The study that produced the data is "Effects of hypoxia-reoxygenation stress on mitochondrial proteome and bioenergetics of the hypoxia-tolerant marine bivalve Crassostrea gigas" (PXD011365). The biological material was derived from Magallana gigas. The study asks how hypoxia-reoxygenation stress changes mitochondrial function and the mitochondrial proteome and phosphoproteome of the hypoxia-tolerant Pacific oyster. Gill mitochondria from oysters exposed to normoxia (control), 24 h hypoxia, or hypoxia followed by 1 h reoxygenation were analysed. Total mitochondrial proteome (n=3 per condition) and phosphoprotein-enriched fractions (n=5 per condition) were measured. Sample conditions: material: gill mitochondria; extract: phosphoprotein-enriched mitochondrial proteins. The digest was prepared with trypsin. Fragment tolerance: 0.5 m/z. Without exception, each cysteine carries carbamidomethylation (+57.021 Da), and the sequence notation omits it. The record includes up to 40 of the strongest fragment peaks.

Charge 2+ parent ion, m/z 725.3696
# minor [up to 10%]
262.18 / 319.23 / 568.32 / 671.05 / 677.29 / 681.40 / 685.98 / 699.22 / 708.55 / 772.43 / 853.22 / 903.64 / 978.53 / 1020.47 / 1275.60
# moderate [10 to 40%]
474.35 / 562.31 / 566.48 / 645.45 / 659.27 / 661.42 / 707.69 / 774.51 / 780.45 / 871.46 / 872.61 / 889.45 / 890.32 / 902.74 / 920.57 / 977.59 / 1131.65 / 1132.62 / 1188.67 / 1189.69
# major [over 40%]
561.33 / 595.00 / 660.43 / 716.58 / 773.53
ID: CTGPGGFIVSWIR, 99%
Chemical formula: C66H100N18O17S
Calculated monoisotopic mass: 1448.7235 Da
Matched intensity: 83%
Backbone bonds with an ion: 10 of 12
Fragment ions: 474.35 = y3 +WIR; 561.33 = y4 +S; 660.43 = y5 +V; 773.53 = y6 +I; 920.57 = y7 +F; 977.59 = y8 +G; 1131.65 = y10 +PG; 566.48 = y10++; 1188.67 = y11 +G; 595.00 = y11++; 645.45 = y12++ +T; 262.18 = b2 +CT; 319.23 = b3 +G; 677.29 = b7; 889.45 = b9 +IV; 1275.60 = b12 +SWI; 659.27 = b7-H2O; 772.43 = b8-H2O; 871.46 = b9-H2O; 716.58 = prec-H2O++; 562.31 = y4 isotope; 661.42 = y5 isotope; 774.51 = y6 isotope; 890.32 = b9 isotope; 978.53 = y8 isotope; 1132.62 = y10 isotope; 1189.69 = y11 isotope